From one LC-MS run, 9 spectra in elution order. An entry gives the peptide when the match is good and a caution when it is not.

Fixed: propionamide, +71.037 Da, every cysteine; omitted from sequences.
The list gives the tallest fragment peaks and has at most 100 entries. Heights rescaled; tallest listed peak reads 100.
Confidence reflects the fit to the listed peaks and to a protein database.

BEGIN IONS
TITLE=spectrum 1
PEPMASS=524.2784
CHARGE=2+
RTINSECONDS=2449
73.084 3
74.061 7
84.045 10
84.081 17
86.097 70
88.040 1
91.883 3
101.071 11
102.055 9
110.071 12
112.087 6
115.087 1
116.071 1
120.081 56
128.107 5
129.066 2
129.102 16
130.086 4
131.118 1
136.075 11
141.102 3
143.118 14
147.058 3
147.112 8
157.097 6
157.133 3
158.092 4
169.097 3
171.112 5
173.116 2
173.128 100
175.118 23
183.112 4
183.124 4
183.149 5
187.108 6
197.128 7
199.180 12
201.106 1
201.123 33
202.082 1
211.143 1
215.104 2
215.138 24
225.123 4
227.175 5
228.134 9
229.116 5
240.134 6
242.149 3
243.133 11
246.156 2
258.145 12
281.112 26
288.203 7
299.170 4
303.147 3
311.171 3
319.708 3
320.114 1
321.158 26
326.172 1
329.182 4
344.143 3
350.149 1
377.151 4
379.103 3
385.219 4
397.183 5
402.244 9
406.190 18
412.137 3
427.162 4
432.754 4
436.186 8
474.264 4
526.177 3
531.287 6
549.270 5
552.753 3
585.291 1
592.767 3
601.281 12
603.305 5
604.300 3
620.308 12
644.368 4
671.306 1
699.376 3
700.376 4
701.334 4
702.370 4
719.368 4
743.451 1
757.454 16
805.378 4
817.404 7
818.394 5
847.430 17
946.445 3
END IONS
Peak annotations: 147.112: y1 | 321.158: y2 | 436.186: y3 | 549.270: y4 | 620.308: y5 | 719.368: y6 | 847.430: y8 | 201.123: b2 | 258.145: b3 | 329.182: b4 | 129.102: y1-H2O | 130.086: y1-NH3 | 303.147: y2-H2O | 183.112: b2-H2O | 240.134: b3-H2O | 311.171: b4-H2O | 74.061: a1 | 173.128: a2 | 228.134: int. VGA | 242.149: int. AVA | 299.170: int. GAVA | 84.081: imm. K-NH3 | 86.097: imm. L/I | 88.040: imm. D
Best hit: TVGAVALDCK
Chance of being right: 99%
Other contenders: nothing close
PTMs: only the fixed ones | Mass error: -0.7 ppm | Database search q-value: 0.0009 | Termini: one end was not made by the enzyme | Order taken from the database: T1-V2

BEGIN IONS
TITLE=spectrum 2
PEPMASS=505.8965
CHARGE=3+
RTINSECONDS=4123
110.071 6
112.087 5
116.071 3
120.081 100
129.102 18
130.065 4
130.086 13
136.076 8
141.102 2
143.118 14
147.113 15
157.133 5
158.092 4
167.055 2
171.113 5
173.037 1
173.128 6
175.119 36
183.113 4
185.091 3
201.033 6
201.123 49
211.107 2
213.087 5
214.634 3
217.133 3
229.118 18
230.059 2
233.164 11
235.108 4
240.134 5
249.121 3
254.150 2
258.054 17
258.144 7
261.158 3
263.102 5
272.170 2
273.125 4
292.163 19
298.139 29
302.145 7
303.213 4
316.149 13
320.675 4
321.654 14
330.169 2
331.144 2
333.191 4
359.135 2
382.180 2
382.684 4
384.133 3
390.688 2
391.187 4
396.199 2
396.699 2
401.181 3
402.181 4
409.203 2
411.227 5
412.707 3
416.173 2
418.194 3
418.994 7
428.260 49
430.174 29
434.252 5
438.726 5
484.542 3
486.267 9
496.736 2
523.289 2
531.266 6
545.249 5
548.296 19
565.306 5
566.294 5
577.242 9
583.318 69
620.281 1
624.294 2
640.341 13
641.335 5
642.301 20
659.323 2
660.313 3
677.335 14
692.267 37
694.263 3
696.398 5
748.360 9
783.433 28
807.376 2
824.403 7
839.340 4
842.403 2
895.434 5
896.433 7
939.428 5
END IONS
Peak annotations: 175.119: y1 | 303.213: y2 | 434.252: y3 | 548.296: y4 | 677.335: y5 | 824.403: y6 | 412.707: y6(2+) | 939.428: y7 | 359.135: b4 | 430.174: b5 | 577.242: b6 | 692.267: b7 | 839.340: b8 | 158.092: y1-NH3 | 531.266: y4-NH3 | 659.323: y5-H2O | 660.313: y5-NH3 | 330.169: y5-H2O(2+) | 807.376: y6-NH3 | 331.144: a4 | 402.181: a5 | 112.087: imm. R-NH3 | 120.081: imm. F
Best hit: M(ox)AGT(-h2o)AFDFENMKR
Chance of being right: 70%
Other contenders: M(ox)AGTAFD(-h2o)FENMKR [10%]; another sequence or form [20%]
The site of the modification is ambiguous.

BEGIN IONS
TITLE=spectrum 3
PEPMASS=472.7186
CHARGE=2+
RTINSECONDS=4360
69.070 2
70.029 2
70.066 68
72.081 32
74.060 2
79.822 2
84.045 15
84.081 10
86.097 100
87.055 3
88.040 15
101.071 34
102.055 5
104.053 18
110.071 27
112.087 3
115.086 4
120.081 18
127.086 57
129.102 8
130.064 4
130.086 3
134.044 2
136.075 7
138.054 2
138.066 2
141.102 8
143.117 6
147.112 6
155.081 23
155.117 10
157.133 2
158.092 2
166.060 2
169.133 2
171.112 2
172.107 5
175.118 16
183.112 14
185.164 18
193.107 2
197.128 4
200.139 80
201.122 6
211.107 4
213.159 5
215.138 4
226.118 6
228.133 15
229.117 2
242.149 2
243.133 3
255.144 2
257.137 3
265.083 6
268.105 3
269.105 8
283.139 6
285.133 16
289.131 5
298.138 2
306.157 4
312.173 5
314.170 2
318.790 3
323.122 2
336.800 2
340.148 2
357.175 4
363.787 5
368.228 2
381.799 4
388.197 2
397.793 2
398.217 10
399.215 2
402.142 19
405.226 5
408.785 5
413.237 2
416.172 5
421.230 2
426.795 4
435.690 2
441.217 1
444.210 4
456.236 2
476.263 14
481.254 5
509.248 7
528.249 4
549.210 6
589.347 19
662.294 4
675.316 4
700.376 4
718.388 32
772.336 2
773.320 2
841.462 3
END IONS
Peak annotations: 134.044: y1 | 265.083: y2 | 402.142: y3 | 549.210: y4 | 662.294: y5 | 444.210: y7(2+) | 155.081: b2 | 283.139: b3 | 772.336: y6-H2O | 773.320: y6-NH3 | 435.690: y7-NH3(2+) | 127.086: a2 | 255.144: a3 | 398.217: int. LFH | 416.172: int. FHM | 70.066: imm. P | 84.045: imm. Q-NH3 | 86.097: imm. L/I | 88.040: imm. D | 101.071: imm. Q | 104.053: imm. M | 110.071: imm. H | 120.081: imm. F
Best hit: GPQLFHMD
Chance of being right: 90%
Other contenders: nothing close
PTMs: none | Mass error: +0.5 ppm | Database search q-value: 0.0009 | Termini: one end was not made by the enzyme | Order taken from the database: none

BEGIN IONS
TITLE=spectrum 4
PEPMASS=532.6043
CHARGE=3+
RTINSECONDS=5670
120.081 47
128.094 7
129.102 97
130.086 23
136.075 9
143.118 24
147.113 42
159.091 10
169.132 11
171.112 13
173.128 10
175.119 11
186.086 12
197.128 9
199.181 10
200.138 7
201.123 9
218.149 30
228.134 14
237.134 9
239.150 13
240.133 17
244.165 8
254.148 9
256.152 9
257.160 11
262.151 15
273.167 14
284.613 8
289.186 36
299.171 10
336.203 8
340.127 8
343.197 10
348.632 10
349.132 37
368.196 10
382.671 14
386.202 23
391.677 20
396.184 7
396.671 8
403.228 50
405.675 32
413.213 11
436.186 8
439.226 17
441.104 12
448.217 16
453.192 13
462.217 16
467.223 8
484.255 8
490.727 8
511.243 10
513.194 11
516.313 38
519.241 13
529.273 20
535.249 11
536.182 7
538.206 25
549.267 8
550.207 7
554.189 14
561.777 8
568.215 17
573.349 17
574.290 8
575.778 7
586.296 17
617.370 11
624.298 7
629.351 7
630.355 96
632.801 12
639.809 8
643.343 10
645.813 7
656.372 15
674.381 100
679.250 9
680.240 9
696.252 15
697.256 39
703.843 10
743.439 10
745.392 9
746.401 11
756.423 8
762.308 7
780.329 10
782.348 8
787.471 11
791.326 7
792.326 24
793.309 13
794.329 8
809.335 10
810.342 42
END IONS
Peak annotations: 147.113: y1 | 218.149: y2 | 289.186: y3 | 403.228: y4 | 516.313: y5 | 674.381: y7 | 787.471: y8 | 257.160: b2 | 696.252: b6 | 348.632: b6(2+) | 809.335: b7 | 129.102: y1-H2O | 130.086: y1-NH3 | 200.138: y2-H2O | 201.123: y2-NH3 | 386.202: y4-NH3 | 656.372: y7-H2O | 239.150: b2-H2O | 240.133: b2-NH3 | 120.081: b2-H2O(2+) | 791.326: b7-H2O | 299.171: int. LNA
Best hit: KQSLGELIGTLNAAK + an iron(III) ion in place of three protons (+52.911 Da) (site open)
Chance of being right: 90%
Other contenders: nothing close

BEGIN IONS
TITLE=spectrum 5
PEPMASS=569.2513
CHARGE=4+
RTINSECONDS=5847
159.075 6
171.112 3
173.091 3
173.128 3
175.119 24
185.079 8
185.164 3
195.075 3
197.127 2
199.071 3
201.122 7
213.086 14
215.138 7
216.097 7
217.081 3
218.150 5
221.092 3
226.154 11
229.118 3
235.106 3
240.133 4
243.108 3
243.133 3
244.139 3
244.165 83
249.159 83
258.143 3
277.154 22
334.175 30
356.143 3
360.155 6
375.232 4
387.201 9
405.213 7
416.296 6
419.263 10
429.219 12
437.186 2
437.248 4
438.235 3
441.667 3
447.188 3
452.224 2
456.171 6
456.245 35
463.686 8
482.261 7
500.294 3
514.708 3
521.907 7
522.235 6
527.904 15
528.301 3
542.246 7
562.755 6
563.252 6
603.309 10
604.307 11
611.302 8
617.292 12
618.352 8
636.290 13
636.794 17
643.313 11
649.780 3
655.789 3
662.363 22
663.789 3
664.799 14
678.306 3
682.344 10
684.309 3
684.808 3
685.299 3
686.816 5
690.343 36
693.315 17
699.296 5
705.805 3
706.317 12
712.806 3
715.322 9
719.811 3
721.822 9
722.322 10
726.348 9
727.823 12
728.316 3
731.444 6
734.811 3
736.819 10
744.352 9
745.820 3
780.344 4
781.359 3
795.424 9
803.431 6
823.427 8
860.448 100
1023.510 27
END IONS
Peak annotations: no ion series assigned
Best hit: no peptide assigned

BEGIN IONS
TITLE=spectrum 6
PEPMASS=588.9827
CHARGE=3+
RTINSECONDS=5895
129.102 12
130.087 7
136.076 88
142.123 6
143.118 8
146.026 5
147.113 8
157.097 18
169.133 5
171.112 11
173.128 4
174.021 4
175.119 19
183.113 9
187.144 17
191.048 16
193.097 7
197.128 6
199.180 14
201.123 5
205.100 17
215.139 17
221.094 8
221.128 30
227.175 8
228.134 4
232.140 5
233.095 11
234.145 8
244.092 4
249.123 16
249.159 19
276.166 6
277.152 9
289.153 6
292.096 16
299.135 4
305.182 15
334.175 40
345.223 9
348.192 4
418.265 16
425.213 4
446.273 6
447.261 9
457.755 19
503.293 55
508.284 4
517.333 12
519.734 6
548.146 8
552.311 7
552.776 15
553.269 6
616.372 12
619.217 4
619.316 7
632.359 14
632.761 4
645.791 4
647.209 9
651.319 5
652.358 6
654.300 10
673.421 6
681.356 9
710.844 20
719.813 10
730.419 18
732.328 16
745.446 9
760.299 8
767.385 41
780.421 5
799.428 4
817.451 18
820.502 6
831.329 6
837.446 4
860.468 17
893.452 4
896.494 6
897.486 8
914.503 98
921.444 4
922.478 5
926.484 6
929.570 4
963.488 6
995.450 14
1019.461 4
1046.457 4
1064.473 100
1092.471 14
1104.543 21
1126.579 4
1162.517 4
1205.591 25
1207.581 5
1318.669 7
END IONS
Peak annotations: no ion series assigned
Best hit: no peptide assigned

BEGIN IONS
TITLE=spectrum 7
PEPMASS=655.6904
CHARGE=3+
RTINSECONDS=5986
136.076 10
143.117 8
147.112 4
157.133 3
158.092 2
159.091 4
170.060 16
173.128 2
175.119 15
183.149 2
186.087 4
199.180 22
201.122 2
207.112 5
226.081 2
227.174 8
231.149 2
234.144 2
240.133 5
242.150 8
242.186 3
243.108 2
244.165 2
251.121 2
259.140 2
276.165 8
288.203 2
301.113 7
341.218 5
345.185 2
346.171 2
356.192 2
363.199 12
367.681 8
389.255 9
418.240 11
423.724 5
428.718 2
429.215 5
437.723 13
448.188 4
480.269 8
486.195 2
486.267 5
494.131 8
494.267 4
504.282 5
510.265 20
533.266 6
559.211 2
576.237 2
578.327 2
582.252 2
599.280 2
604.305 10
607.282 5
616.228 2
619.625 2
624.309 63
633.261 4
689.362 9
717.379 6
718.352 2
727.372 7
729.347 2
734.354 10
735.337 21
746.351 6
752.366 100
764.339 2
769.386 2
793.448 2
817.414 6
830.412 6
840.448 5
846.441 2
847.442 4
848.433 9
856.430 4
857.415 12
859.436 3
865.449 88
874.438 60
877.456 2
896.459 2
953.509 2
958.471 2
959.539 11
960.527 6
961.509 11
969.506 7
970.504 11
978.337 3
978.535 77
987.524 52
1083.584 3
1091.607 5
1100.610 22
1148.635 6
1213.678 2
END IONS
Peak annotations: 175.119: y1 | 276.165: y2 | 363.199: y3 | 510.265: y4 | 624.309: y5 | 752.366: y6 | 865.449: y7 | 978.535: y8 | 1091.607: y9 | 1148.635: y10 | 242.186: b2 | 389.255: b3 | 504.282: b4 | 689.362: b6 | 345.185: b6(2+) | 817.414: b7 | 874.438: b8 | 437.723: b8(2+) | 987.524: b9 | 494.267: b9(2+) | 1100.610: b10 | 1213.678: b11 | 158.092: y1-NH3 | 259.140: y2-NH3 | 346.171: y3-NH3 | 607.282: y5-NH3 | 734.354: y6-H2O | 735.337: y6-NH3 | 367.681: y6-H2O(2+) | 847.442: y7-H2O | 848.433: y7-NH3 | 960.527: y8-H2O | 961.509: y8-NH3 | 486.267: b4-H2O | 856.430: b8-H2O | 857.415: b8-NH3 | 428.718: b8-H2O(2+) | 429.215: b8-NH3(2+) | 969.506: b9-H2O | 970.504: b9-NH3 | 1083.584: b10-NH3 | 846.441: a8 | 186.087: int. GQ | 199.180: int. II-CO | 227.174: int. II | 242.150: int. IQ | 243.108: int. QN | 301.113: int. N(deam)GQ | 356.192: int. IQN
Best hit: KLFN(deam)GQQGIIIQNFSTR
Chance of being right: 98%
Other contenders: nothing close
PTMs: deamidation on N4 | Mass error: +0.7 ppm | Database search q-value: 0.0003 | Order taken from the database: K1-L2, G5-Q6

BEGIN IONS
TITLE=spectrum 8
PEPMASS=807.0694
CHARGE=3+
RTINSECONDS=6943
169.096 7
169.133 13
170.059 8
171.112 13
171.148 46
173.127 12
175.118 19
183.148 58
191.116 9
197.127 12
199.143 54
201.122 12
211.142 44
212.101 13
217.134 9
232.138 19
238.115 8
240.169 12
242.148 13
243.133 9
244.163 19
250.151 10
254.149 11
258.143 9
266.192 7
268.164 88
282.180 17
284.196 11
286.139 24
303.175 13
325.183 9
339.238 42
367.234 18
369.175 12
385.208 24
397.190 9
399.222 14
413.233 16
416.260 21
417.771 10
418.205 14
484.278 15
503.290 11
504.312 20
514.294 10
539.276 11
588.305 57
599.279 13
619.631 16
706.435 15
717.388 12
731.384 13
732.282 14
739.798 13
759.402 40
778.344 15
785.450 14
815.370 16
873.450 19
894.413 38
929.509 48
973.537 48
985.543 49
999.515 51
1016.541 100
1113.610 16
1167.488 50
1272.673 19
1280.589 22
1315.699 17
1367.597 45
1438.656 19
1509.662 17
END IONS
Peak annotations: 599.279: y4 | 894.413: y7 | 1167.488: y10 | 1280.589: y11 | 1367.597: y12 | 1438.656: y13 | 268.164: b3 | 367.234: b4 | 514.294: b5 | 418.205: y3-H2O | 250.151: b3-H2O | 240.169: a3 | 339.238: a4 | 258.143: int. SLG | 282.180: int. PIA
Best hit: GPLVFGEPIAASLGTDGTHYW(ox)SK
Chance of being right: 35%
Other contenders: another sequence or form [65%]

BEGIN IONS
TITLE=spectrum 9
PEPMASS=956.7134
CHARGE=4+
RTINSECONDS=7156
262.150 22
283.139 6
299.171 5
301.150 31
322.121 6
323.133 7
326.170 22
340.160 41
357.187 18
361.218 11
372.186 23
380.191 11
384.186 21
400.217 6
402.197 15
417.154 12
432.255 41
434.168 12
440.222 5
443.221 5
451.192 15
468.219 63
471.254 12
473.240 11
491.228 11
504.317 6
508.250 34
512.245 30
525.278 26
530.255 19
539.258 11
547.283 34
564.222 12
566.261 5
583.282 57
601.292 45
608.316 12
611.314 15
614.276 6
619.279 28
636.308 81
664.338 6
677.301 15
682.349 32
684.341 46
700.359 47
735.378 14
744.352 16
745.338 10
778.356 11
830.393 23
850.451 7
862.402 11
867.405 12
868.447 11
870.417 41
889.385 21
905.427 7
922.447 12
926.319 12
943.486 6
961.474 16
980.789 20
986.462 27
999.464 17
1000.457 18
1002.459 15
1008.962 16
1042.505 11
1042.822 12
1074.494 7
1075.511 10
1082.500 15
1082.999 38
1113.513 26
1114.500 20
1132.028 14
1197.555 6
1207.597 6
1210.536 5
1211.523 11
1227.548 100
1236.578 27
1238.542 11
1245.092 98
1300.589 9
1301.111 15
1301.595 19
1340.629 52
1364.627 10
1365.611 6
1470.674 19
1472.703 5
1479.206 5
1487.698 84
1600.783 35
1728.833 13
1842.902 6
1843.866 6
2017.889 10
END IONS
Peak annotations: 262.150: y2 | 361.218: y3 | 432.255: y4 | 547.283: y5 | 684.341: y6 | 870.417: y7 | 999.464: y8 | 1113.513: y9 | 1227.548: y10 | 614.276: y10(2+) | 1340.629: y11 | 1487.698: y12 | 744.352: y12(2+) | 1600.783: y13 | 1728.833: y14 | 1842.902: y15 | 1008.962: y16(2+) | 1082.500: y17(2+) | 1132.028: y18(2+) | 1245.092: y20(2+) | 830.393: y20(3+) | 301.150: b4 | 402.197: b5 | 530.255: b6 | 601.292: b7 | 700.359: b8 | 868.447: b10 | 1207.597: b13 | 491.228: y8-H2O(2+) | 1470.674: y12-NH3 | 1000.457: y16-NH3(2+) | 1236.578: y20-NH3(2+) | 1300.589: y21-NH3(2+) | 1364.627: y22-NH3(2+) | 283.139: b4-H2O | 384.186: b5-H2O | 512.245: b6-H2O | 583.282: b7-H2O | 682.349: b8-H2O | 299.171: int. QAV | 322.121: int. FC | 326.170: int. PEV | 340.160: int. PNQ | 372.186: int. AATQ | 380.191: int. PAPN | 400.217: int. TQAV | 417.154: int. CNQ | 468.219: int. PNQQ | 473.240: int. PEVF | 508.250: int. PAPNQ | 564.222: int. FCNQ | 636.308: int. PAPNQQ | 1082.999: y17(2+) iso1
Best hit: SAAATQAVPAPNQQPEVFCNQIFINNEWHDAVSR
Chance of being right: 99%
Other contenders: nothing close
PTMs: only the fixed ones | Mass error: +1.9 ppm | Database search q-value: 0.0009 | Termini: one end was not made by the enzyme | Order taken from the database: S1-A4, P9-A10, P11-Q13, P15-E16, S33-R34

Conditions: Sample from Homo sapiens. Brain homogenised, sarkosyl-insoluble fraction isolated, FASP digestion with trypsin, C18 desalting; nanoLC (120 min gradient, C18) on Q Exactive, label-free DDA with HCD. Sample details: material: brain tissue, Brodmann area 39; extract: sarkosyl-insoluble fraction; clinical group: corticobasal degeneration. For digestion, trypsin was used. Tandem mass spectra were obtained on Q Exactive HF by means of HCD fragmentation.